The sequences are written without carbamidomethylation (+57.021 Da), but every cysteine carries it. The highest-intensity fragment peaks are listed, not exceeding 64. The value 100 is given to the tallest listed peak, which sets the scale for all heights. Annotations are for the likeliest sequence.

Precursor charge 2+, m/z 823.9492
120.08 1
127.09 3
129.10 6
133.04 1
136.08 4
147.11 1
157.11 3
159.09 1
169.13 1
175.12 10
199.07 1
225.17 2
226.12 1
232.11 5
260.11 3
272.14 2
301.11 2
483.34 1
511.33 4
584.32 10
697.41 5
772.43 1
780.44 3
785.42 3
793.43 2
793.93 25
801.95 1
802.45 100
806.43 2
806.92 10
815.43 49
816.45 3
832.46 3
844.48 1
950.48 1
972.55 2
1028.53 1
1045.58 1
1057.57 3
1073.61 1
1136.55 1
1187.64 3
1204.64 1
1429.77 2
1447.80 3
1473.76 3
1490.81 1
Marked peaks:
175.12 → y1
950.48 → y7
1136.55 → y8
1490.81 → y12
511.33 → b5
697.41 → b6
844.48 → b7
972.55 → b8
1073.61 → b9
1187.64 → b10
157.11 → y1-H2O
272.14 → y2-NH3
1473.76 → y12-NH3
483.34 → a5
815.43 → p-NH3++
120.08 → Imm-F
159.09 → Imm-W
Likeliest peptide: RLGAIWFQTNK(+43.01)NR
How sure: moderate, 75%
Alternative assignments: none found
Measured neutral mass: 1645.884 Da

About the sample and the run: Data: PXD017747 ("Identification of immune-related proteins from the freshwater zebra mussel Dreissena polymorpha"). Sample organism: Dreissena polymorpha. Peptides were generated by digestion with trypsin. Note that the instrument was Q Exactive HF.